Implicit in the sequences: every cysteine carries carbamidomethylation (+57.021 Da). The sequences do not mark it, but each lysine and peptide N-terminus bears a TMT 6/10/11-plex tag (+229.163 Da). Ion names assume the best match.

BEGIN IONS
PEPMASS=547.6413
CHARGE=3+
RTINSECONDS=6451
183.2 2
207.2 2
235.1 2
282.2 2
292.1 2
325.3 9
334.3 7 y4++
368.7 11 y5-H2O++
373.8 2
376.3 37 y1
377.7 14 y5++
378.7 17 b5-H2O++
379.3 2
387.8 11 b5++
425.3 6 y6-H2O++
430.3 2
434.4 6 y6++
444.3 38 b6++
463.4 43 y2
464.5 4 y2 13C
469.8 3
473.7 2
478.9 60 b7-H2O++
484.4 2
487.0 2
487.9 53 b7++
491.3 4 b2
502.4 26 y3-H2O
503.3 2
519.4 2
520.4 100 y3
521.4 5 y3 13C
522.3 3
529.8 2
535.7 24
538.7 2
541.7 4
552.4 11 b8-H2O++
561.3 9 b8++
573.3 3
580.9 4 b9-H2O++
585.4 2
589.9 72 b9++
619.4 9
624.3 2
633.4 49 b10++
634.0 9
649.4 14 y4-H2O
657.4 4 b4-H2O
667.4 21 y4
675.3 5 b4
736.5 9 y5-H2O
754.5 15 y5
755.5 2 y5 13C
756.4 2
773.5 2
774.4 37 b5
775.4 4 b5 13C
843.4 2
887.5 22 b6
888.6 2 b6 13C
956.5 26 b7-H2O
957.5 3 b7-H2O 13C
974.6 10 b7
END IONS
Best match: CTPSVISFGSK
Chance of being right: 99%
PTMs: only the fixed ones
Calculated monoisotopic mass: 1639.9009 Da
Error: +0.7 ppm
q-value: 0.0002
Source protein: Heat shock protein 105 kDa (HSPH1, Q92598)
Protein positions: 34-44
Species: Homo sapiens
Neutral mass: 1639.902 Da
Order not shown by the fragments: C1-T2, P3-S4

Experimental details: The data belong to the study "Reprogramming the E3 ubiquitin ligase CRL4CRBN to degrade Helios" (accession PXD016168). The sample was prepared from Homo sapiens. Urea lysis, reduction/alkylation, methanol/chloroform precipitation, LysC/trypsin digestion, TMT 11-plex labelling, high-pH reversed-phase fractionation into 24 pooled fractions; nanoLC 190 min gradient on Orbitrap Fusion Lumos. Conditions of this sample: run type: fraction series; strain: Jurkat; material: cells; health: T-cell acute lymphoblastic leukemia cell line; time: 4 hours; tmt channels: vehicle (DMSO) x3, ALV1 1 µM, ALV2 1 µM; fraction: 24. Digested with trypsin. Spectra were recorded on Orbitrap Fusion Lumos using CID fragmentation. Fragment m/z values are accurate only to about 0.5.